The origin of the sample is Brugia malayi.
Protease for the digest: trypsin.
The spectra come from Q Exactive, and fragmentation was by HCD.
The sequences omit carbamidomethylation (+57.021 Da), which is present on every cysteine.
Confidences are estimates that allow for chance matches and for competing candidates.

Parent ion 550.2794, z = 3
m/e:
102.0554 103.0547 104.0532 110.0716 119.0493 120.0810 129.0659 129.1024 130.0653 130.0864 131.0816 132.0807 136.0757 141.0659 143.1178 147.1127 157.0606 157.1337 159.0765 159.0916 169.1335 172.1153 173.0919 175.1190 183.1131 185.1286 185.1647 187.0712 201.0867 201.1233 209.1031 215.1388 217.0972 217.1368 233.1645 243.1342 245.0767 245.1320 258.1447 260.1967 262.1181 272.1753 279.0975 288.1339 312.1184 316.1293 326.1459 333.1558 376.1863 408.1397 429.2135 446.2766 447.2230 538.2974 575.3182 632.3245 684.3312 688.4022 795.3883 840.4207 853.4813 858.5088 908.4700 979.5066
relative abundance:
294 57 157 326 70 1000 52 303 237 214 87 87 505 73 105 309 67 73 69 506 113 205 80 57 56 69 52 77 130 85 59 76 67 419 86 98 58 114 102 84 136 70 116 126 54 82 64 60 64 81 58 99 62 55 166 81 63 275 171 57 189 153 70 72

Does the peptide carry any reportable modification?
No reportable modification.

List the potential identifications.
{"FNAEEAEGLLEWIK": 0.99}

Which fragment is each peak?
ion	m/z
immonium E	102.0554
immonium F	120.0810
y1-H2O	129.1024
y1-NH3	130.0864
y1	147.1127
immonium W	159.0916
y2	260.1967
b2	262.1181
b3-NH3	316.1293
b3	333.1558
LEW internal	429.2135
y3	446.2766
y4	575.3182
y5	688.4022
y7	858.5088
Likely co-fragmented peptide: GTGGALVLAIYDEIQK (3+), giving b2 159.0765, y5 632.3245, y6 795.3883, y7 908.4700, y8 979.5066